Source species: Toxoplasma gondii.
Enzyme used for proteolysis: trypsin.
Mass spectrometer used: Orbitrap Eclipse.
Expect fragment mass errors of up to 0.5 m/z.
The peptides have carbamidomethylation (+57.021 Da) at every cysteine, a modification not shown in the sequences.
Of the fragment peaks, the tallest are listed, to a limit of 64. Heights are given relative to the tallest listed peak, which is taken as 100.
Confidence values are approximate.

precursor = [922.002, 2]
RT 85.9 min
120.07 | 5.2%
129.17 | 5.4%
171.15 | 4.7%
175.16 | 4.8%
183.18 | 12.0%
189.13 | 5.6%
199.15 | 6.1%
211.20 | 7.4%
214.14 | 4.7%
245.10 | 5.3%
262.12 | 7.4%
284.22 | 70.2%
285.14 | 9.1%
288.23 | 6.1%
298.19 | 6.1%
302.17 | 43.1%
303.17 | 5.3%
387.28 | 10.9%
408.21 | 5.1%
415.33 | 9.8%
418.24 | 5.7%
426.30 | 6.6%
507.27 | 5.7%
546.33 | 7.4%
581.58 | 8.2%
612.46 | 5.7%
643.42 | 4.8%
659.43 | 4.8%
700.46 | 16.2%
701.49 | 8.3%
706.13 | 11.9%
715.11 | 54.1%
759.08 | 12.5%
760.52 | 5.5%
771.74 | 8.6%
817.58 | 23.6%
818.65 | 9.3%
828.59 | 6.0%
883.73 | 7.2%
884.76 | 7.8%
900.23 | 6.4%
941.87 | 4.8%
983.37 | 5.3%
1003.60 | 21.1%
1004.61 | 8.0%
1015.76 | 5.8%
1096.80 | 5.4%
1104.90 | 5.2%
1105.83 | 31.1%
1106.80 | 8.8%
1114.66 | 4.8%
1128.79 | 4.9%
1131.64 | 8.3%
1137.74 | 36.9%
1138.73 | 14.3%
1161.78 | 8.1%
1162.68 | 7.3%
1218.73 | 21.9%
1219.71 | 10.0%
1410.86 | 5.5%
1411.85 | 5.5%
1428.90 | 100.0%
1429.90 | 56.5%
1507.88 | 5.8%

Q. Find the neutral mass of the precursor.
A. The m/z less the proton mass (1.00728), all multiplied by 2, is 1841.989 Da.

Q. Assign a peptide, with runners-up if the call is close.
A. TSLIPLSQWGTLQEAAK (high, 99%)

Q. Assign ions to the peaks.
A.
129.17	y1-H2O+
171.15	b2-H2O+
189.13	b2+
284.22	b3-H2O+
302.17	b3+
387.28	a4+
415.33	b4+
418.24	y4+
546.33	y5+
659.43	y6+
706.13	y13-H2O++
715.11	y13++
760.52	y7+
771.74	y14++
817.58	y8+
818.65	y8+ iso1
1003.60	y9+
1004.61	y9+ iso1
1114.66	y10-NH3+
1131.64	y10+
1218.73	y11+
1219.71	y11+ iso1
1410.86	y13-H2O+
1428.90	y13+
1429.90	y13+ iso1

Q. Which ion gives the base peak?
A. m/z 1428.90 represents y13+, namely the last 13 residues (PLSQWGTLQEAAK), charge 1+.

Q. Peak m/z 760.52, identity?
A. The peak at m/z 760.52 is the ion y7+, which here means the last 7 residues (TLQEAAK), charge 1+.

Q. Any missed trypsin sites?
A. No site was missed.